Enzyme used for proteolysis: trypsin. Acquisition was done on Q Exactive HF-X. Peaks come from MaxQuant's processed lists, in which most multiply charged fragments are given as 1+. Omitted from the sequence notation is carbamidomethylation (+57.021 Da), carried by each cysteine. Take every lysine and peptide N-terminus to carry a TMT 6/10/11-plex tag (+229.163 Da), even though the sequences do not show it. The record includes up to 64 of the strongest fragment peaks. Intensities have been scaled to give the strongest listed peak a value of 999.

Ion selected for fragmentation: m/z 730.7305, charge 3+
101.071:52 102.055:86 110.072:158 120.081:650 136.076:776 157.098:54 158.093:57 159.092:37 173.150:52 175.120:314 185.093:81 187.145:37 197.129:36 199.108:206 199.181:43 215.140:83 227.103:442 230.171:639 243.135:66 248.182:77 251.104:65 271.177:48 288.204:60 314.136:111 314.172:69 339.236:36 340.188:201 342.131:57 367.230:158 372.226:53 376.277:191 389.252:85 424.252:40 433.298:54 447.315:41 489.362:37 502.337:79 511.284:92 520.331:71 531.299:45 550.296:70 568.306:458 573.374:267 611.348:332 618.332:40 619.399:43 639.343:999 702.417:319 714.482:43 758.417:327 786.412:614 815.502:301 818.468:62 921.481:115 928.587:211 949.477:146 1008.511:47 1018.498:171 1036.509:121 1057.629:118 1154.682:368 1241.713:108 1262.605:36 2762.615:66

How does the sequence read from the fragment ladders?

With a charge of 3+, the precursor at m/z 730.7305 amounts to 2189.170 Da as a neutral molecule.

y ions in order from the C-terminus, measured from water plus a proton (19.018):
y1 175.120: +156.102 = R
y2 288.204: +113.084 = L/I
y3 389.252: +101.048 = T
y4 502.337: +113.085 = L/I
y5 573.374: +71.037 = A
y6 702.417: +129.043 = E
y7 815.502: +113.085 = L/I
y8 928.587: +113.085 = L/I
y9 1057.629: +129.042 = E
y10 1154.682: +97.053 = P
y11 1241.713: +87.031 = S
From the last y ion to the whole peptide (MH+): 948.46 = a gap, not read here

b series | from N-terminus | start H+ (1.007):
b1 367.230: +366.223 = H with the terminal +229.16
b2 424.252: +57.022 = G
b3 511.284: +87.032 = S
b4 568.306: +57.022 = G
b5 639.343: +71.037 = A
b6 786.412: +147.069 = F
b7 949.477: +163.065 = Y
b8 1036.509: +87.032 = S
b10 1262.605: +226.096 = a mass that would fit E + P

The peptide comes out as HGSGAFYSPELLEALTLR, calculated mass 2189.168 Da. These steps cannot tell L from I.

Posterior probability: 99%
Marked peaks:
102.055,Imm-E
110.072,Imm-H
120.081,Imm-F
136.076,Imm-Y
157.098,int(SP-CO)
158.093,y1-NH3+
175.120,y1+
185.093,int(SP)
187.145,int(LT-CO)
197.129,int(LT-H2O)
199.108,int(PE-CO)
215.140,int(LT)
227.103,int(PE)
230.171,tag ion
243.135,int(EL)
251.104,int(YS)
271.177,y2-NH3+
288.204,y2+
314.136,int(SPE)
314.172,int(LEA)
339.236,a1+
340.188,int(PEL)
367.230,b1+
372.226,y3-NH3+
389.252,y3+
424.252,b2+
502.337,y4+
511.284,b3+
550.296,b4-H2O+
568.306,b4+
573.374,y5+
611.348,a5+
639.343,b5+
702.417,y6+
758.417,a6+
786.412,b6+
815.502,y7+
921.481,a7+
928.587,y8+
949.477,b7+
1008.511,a8+
1018.498,b8-H2O+
1036.509,b8+
1057.629,y9+
1154.682,y10+
1241.713,y11+
1262.605,b10+